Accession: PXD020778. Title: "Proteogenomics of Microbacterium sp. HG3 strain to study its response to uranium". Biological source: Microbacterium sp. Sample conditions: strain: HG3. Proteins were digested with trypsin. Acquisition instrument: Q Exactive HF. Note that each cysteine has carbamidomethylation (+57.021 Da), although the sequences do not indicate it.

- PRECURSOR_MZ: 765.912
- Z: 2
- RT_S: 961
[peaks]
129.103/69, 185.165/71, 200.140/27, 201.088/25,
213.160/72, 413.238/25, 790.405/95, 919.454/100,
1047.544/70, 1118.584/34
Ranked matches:
* IVAEAKEAATTEAAR (high)
Mods: none
Formula: C64H111N19O24
Backbone bonds with an ion: 5 of 14
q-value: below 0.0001
Precursor neutral mass: 1529.809 Da
Order not fixed by the main ion series: I1-V2, A3-E4, A8-R15
Interpreted peaks: 790.41 (y8), 919.45 (y9 +E), 1047.54 (y10 +K), 1118.58 (y11 +A), 213.16 (b2 +IV), 413.24 (b4 +AE), 185.17 (a2), 200.14 (AK internal), 201.09 (AE internal)